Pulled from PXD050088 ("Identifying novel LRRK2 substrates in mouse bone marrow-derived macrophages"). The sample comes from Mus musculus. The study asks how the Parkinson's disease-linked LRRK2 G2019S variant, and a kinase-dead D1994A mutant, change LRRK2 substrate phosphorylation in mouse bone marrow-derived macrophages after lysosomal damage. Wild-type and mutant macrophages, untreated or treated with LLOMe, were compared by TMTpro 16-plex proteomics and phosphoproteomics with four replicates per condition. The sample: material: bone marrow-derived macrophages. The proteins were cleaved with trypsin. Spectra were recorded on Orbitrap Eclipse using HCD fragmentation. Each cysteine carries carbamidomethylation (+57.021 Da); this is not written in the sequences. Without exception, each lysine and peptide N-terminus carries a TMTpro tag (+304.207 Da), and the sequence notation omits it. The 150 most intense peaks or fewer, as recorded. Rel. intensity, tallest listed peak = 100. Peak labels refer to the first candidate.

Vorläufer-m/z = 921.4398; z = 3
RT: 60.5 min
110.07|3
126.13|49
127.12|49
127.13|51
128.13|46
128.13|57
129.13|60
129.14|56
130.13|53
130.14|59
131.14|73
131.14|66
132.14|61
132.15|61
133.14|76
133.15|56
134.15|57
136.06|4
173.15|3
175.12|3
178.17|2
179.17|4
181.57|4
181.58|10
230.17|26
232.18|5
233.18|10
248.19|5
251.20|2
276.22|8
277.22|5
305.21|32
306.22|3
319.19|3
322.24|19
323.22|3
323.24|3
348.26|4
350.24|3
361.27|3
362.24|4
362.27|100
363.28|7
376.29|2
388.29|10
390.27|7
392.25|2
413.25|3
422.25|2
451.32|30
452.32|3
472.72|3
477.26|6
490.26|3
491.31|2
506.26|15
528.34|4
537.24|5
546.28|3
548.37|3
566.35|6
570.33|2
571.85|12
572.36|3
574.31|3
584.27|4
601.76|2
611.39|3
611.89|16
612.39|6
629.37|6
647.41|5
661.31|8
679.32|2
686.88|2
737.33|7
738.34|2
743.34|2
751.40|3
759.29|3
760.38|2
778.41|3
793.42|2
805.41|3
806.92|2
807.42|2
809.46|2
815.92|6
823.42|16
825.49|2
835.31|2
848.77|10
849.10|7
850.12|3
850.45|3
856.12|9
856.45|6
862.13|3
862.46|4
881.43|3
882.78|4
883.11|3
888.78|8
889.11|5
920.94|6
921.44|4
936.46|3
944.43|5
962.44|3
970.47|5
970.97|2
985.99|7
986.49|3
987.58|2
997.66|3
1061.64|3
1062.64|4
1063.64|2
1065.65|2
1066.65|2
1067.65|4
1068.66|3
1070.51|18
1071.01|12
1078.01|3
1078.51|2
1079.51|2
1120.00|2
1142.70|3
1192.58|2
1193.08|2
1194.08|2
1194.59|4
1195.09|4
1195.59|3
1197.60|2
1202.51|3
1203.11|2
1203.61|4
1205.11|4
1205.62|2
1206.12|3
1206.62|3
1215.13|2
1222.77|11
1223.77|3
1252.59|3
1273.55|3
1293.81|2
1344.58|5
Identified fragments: tag reporter = 133.14; tag reporter = 131.14; tag reporter = 131.14; tag reporter = 132.14; tag reporter = 132.15; tag reporter = 129.13; tag reporter = 130.14; tag reporter = 128.13; tag reporter = 134.15; tag reporter = 129.14; tag reporter = 133.15; tag reporter = 130.13; tag reporter = 127.13; tag reporter = 126.13; tag reporter = 127.12; tag reporter = 128.13; whole tag = 305.21; y1 = 451.32; y5(2+) = 611.89; y5 = 1222.77; b4-98 = 661.31; p-98(3+) = 888.78; b2 = 477.26; y5(2+) M+1 = 612.39; y6(2+) = 647.41; p-98(3+) M+1 = 889.11; p(3+) = 921.44; b1 = 362.24; b4 = 759.29; y1 M+1 = 452.32; b3-98 = 546.28; y3 = 997.66; y5 M+1 = 1223.77; whole tag M+1 = 306.22; b5-98 = 760.38; y6 = 1293.81
Assignment: GDS[Phospho]DVS[Phospho]DEEAAPQNKK (prob. 99%)
Error: -2.0 ppm
Intensity explained: 64%
Bonds covered: 7 of 15
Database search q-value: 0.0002
Protein match: Zinc finger CCCH domain-containing protein 13 (Zc3h13, E9Q784)
Protein's organism: Mus musculus
Stretches of unproven order: S3-D4, V5-A10, P12-Q13, N14-K15